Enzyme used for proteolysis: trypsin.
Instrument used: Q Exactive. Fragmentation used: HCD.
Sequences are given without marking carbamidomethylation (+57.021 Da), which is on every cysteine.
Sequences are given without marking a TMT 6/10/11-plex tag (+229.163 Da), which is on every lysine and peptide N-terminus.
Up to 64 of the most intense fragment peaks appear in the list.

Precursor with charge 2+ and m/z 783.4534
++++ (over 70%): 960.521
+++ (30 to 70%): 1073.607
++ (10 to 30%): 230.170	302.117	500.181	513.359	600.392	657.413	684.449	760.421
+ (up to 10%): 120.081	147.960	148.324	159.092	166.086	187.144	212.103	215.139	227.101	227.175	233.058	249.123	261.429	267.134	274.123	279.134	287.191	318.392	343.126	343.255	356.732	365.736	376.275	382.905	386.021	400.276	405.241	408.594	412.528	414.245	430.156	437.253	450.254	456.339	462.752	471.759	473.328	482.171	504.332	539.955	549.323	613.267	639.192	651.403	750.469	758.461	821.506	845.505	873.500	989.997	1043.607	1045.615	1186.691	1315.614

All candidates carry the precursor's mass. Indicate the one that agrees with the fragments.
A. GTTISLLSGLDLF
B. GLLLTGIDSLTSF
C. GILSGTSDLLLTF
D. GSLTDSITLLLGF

Choice C, GILSGTSDLLLTF.

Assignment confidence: secure
Assignments:
ion	m/z
F immonium	120.081
y(1)	166.086
internal-LT-CO	187.144
internal-LT	215.139
internal-IL	227.175
whole tag	230.170
y(2)-H2O	249.123
y(2)	267.134
b(1)	287.191
b(2)	400.276
b(3)	513.359
b(4)	600.392
b(5)	657.413
b(6)	758.461
b(8)	960.521
a(9)	1045.615
b(9)	1073.607
b(10)	1186.691